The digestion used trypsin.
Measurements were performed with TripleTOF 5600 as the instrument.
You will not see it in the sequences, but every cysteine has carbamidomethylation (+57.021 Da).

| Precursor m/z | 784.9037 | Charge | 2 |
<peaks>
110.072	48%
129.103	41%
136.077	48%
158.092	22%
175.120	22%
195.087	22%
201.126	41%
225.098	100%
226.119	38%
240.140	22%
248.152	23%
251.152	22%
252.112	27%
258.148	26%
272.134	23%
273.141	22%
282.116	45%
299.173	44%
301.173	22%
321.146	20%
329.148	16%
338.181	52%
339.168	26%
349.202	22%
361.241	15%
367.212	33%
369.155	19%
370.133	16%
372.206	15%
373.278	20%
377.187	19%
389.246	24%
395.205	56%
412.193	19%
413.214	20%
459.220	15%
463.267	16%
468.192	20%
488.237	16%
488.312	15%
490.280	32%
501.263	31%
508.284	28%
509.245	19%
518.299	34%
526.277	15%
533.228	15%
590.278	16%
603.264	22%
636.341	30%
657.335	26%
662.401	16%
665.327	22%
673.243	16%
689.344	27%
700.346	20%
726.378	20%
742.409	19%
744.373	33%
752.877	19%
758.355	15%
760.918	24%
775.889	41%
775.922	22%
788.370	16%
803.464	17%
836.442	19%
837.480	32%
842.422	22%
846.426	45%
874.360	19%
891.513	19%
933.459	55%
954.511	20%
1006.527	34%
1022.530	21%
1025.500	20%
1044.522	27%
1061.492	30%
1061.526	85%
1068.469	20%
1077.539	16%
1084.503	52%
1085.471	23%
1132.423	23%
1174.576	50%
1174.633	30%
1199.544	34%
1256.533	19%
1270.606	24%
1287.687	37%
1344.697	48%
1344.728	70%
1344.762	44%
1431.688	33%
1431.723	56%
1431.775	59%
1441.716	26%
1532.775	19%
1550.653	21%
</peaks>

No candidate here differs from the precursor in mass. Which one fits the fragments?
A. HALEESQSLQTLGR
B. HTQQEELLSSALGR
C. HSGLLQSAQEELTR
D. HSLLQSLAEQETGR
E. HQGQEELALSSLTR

Candidate C.

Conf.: very high, 99%
Ions assigned: b2 = 225.098, y9 = 1061.526, b4 = 395.205, y13 = 1431.723, y8 = 933.459, imm H = 110.072, y12 = 1344.697, y7 = 846.426, b3 = 282.116, p-H2O++ = 775.889, y11 = 1287.687, y4 = 518.299, b5-H2O = 490.280, y4-NH3 = 501.263, b6 = 636.341, b5 = 508.284, b13-NH3++ = 689.344, y3 = 389.246, y1-NH3 = 158.092, y1 = 175.120, b4-H2O = 377.187, y6-NH3 = 758.355